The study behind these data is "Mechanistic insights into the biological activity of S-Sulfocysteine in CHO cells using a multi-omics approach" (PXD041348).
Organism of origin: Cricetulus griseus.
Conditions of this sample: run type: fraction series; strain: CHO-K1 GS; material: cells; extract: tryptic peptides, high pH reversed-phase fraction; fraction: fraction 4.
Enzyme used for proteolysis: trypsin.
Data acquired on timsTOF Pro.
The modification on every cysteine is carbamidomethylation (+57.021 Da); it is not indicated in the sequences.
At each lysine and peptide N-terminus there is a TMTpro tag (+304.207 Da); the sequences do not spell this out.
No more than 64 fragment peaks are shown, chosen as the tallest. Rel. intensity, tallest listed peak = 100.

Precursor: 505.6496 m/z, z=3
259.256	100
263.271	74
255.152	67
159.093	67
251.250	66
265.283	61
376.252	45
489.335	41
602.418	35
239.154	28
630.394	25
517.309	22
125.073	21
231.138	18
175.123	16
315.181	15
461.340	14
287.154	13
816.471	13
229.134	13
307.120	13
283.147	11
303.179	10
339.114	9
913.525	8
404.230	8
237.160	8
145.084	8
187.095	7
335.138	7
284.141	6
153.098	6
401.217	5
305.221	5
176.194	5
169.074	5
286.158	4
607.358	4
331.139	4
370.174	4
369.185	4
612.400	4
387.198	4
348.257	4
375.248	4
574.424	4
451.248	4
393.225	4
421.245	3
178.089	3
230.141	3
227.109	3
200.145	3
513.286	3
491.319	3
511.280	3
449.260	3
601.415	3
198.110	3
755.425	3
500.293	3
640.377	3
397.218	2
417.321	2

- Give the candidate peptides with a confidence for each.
  1. ALLPWLLTQR, secure

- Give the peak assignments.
  159.093 (immonium W) | 303.179 (y2) | 348.257 (a1) | 376.252 (b1) | 387.198 (y3-NH3) | 404.230 (y3) | 461.340 (a2) | 489.335 (b2) | 517.309 (y4) | 574.424 (a3) | 602.418 (b3) | 630.394 (y5) | 816.471 (y6) | 913.525 (y7)